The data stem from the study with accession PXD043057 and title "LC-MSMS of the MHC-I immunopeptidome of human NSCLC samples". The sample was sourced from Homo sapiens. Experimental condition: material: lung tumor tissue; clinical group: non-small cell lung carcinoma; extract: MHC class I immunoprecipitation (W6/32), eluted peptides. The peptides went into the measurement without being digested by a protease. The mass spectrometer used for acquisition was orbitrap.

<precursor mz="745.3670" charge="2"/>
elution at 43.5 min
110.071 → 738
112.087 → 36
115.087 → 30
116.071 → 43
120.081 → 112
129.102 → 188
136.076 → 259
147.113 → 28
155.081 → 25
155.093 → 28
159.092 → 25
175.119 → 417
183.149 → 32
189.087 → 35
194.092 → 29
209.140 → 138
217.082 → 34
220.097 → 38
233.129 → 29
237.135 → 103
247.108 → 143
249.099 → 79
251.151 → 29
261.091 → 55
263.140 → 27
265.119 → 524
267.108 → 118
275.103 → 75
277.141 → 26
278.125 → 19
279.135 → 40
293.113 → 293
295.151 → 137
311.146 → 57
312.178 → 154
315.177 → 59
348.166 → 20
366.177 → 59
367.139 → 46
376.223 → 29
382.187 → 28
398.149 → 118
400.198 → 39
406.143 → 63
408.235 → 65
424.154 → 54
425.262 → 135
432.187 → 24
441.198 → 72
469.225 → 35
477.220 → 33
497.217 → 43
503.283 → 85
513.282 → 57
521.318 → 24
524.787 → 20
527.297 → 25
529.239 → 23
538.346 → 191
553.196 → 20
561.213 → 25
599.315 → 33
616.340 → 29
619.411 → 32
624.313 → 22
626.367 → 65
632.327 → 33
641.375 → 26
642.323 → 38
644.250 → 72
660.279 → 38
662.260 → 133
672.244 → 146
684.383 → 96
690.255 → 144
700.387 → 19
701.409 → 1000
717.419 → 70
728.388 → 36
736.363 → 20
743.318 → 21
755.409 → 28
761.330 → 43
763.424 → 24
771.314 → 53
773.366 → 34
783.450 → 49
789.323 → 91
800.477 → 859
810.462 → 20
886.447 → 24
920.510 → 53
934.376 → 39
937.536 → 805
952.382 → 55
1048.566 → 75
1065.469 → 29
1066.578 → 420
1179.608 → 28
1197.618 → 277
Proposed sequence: EYMEHVYLIHR (confidence 99%)
Mods: none | Precursor error: +0.7 ppm | Bonds covered: 9 of 10 | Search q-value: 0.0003 | Precursor neutral mass: 1488.719 Da | Order not fixed by the main ion series: E1-Y2
Peak annotations:
701.409  y5+
800.477  y6+
937.536  y7+
110.071  Imm-H
265.119  a2+
1066.578  y8+
175.119  y1+
293.113  b2+
1197.618  y9+
136.076  Imm-Y
538.346  y4+
312.178  y2+
672.244  b5-H2O+
690.255  b5+
209.140  int. HV-CO
295.151  y2-NH3+
425.262  y3+
662.260  a5+
267.108  int. EH
398.149  int. MEH
237.135  int. HV
684.383  y5-NH3+
789.323  b6+
249.099  int. EH-H2O
275.103  b2-H2O+
1048.566  y8-H2O+
408.235  y3-NH3+
406.143  b3-H2O+
366.177  int. EHV
513.282  int. HVYL
261.091  int. ME
952.382  b7+
424.154  b3+
771.314  b6-H2O+
920.510  y7-NH3+
783.450  y6-NH3+
497.217  int. MEHV
761.330  a6+
934.376  b7-H2O+
400.198  int. HVY
112.087  Imm-R-NH3
599.315  y9++
1065.469  b8+
376.223  int. VYL
251.151  int. IH
1179.608  y9-H2O+
263.140  int. VY
527.297  int. YLIH
561.213  int. YMEH
521.318  y4-NH3+
529.239  int. EHVY
524.787  y8-H2O++
348.166  int. EHV-H2O
553.196  b4+
736.363  parent-H2O++